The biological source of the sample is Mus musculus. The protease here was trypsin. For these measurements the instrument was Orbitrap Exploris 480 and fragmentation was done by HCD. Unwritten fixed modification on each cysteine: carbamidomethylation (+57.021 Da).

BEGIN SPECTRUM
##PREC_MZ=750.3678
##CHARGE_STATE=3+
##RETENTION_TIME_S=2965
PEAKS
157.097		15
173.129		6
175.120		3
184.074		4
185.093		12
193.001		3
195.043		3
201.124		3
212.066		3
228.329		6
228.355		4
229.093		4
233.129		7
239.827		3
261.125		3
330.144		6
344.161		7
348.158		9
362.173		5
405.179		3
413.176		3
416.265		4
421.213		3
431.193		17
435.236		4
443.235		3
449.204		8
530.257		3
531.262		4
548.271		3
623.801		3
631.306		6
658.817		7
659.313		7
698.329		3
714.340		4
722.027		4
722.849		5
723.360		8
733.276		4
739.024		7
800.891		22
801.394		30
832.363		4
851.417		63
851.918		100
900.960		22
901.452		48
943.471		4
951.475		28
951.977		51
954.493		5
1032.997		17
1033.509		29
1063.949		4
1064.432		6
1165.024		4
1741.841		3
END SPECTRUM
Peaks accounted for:
* 175.120 = y1 +R
* 416.265 = y4 +AIG
* 658.817 = y12++
* 722.849 = y13++ +Q
* 800.891 = y15++ +VG
* 851.417 = y16++ +T
* 900.960 = y17++ +V
* 951.475 = y18++ +T
* 1032.997 = y19++ +Y
* 185.093 = b2 +SP
* 348.158 = b3 +Y
* 449.204 = b4 +T
* 548.271 = b5 +V
* 954.493 = y9-NH3
* 714.340 = y13-NH3++
* 330.144 = b3-H2O
* 431.193 = b4-H2O
* 530.257 = b5-H2O
* 631.306 = b6-H2O
* 157.097 = a2
* 344.161 = internal-PYT-H2O
* 362.173 = internal-PYT
* 659.313 = y12++ isotope
* 801.394 = y15++ isotope
* 851.918 = y16++ isotope
* 951.977 = y18++ isotope
Sequence: SPYTVTVGQACNPAACRAIGR
Conf.: fairly confident, 90%
PTMs: only the fixed ones
Chemical formula: C93H153N31O30S2
Calculated mass: 2248.0841 Da
Mass error: -1.1 ppm
Share of listed intensity explained: 70%
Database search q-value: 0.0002
Source protein: Filamin-A (Flna, Q8BTM8)
Taxon: Mus musculus
Neutral mass: 2248.082 Da
Stretches of unproven order: S1-P2, V7-G8, A10-R17, A18-G20